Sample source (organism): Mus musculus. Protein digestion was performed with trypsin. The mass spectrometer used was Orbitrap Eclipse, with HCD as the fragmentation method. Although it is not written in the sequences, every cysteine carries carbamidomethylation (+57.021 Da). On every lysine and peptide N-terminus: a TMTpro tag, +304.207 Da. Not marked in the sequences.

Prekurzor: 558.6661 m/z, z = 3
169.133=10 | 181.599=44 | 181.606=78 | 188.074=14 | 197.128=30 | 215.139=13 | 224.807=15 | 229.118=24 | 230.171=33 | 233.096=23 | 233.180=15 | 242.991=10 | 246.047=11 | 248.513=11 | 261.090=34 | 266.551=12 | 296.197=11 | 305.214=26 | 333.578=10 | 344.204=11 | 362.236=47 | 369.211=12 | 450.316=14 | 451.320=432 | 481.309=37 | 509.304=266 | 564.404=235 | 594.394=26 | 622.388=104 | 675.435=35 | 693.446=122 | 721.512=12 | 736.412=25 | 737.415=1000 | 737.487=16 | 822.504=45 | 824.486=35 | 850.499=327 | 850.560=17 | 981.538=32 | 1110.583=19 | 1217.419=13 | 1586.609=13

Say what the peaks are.
internal-ID 229.118; internal-ME-CO 233.096; internal-ME 261.090; tag ion 305.214; b1 362.236; y1 451.320; a2 481.309; b2 509.304; y2 564.404; a3 594.394; b3 622.388; y3-H2O 675.435; y3 693.446; b4 737.415; a5 822.504; y4 824.486; b5 850.499; b6 981.538; b7 1110.583

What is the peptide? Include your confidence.
GFIDLMELK
Conf.: fairly confident, 90%
Also possible: GFLDIMEIK - doubtful, 5%
I/L variants: identical fragment masses.

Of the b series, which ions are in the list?
b1, b2, b3, b4, b5, b6 and b7.

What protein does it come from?
EF-hand domain-containing protein D1 (Efhd1, Q9D4J1), residues 109 to 117; number of other genes with the same peptide: 2.